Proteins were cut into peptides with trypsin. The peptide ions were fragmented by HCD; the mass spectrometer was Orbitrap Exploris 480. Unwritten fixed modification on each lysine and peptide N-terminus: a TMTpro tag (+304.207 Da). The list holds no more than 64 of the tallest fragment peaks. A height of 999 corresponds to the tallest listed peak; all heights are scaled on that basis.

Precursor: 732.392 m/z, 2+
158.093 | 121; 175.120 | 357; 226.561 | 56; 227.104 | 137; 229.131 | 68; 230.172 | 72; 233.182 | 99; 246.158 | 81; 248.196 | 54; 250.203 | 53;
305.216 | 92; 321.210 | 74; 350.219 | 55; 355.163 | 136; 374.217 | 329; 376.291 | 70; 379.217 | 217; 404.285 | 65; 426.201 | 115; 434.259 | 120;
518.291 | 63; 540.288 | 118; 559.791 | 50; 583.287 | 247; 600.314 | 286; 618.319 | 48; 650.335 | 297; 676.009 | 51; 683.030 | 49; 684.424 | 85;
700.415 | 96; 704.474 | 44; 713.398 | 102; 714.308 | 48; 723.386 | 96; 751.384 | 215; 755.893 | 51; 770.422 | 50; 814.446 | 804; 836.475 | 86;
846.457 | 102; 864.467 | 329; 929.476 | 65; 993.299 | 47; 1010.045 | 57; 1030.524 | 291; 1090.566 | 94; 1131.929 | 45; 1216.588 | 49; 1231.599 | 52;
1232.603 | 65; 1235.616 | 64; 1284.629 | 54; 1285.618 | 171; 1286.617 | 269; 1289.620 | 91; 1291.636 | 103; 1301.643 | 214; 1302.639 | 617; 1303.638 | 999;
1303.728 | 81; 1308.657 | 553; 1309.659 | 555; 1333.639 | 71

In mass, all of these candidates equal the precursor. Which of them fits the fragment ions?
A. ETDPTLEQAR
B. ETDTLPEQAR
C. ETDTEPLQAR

The answer is B.

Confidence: confident, 99%
Matched peaks:
mz,ion
158.093,y1-NH3
175.120,y1
229.131,y2-NH3
246.158,y2
305.216,cleaved tag
355.163,PEQ internal
374.217,y3
426.201,PEQA internal
434.259,b1
583.287,y5-NH3
600.314,y5
650.335,b3
713.398,y6
723.386,precursor-H2O 2+
751.384,b4
814.446,y7
836.475,a5
846.457,b5-H2O
864.467,b5
929.476,y8
1030.524,y9
1090.566,b7